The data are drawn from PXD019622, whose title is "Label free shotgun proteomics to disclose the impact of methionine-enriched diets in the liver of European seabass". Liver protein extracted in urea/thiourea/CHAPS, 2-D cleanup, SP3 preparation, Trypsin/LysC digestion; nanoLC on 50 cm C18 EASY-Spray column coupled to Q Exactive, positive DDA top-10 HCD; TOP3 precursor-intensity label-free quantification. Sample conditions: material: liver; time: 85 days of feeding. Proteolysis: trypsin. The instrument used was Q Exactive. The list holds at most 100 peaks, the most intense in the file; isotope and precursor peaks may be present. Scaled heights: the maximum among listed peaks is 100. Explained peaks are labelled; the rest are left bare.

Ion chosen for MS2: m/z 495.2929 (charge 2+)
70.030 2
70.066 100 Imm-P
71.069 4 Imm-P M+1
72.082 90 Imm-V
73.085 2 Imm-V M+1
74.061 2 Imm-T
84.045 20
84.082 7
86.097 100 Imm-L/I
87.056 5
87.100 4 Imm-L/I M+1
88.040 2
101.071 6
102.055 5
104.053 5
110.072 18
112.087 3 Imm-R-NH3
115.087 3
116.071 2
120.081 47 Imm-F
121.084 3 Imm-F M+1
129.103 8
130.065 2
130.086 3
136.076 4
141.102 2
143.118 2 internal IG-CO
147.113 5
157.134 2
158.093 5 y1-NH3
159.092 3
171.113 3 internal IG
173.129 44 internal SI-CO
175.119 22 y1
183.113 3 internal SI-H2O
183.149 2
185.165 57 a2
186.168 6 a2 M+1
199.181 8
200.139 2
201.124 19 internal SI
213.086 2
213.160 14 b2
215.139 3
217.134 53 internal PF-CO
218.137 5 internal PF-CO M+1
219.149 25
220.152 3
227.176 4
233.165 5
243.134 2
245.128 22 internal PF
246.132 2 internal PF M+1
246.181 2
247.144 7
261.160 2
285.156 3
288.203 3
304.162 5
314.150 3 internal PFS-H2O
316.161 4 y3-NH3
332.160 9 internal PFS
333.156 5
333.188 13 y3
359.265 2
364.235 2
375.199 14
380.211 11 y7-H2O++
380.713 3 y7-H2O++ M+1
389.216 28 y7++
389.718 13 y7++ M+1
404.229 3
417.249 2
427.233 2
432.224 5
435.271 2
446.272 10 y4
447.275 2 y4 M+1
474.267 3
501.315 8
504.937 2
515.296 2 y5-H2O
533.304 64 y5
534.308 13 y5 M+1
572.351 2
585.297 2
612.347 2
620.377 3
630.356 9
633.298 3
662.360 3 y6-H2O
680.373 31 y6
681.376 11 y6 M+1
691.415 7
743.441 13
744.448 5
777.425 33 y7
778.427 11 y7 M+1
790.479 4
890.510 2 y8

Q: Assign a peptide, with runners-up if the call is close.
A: VLPFSIGTR
Chance of being right: 0.99

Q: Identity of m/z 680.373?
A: For m/z 680.373, the assignment is y6: the last 6 residues (FSIGTR), charge 1+.

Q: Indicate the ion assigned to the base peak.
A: The signal at m/z 70.066 corresponds to Imm-P, namely the immonium ion of proline.

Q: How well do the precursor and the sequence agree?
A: That is an error of +0.7 ppm, since the calculated m/z is 495.2926.

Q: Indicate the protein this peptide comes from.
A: Collagen type VI alpha 3 chain (A0A8C4H2E7), residues 968 to 976 (other genes whose proteins hold it: 2).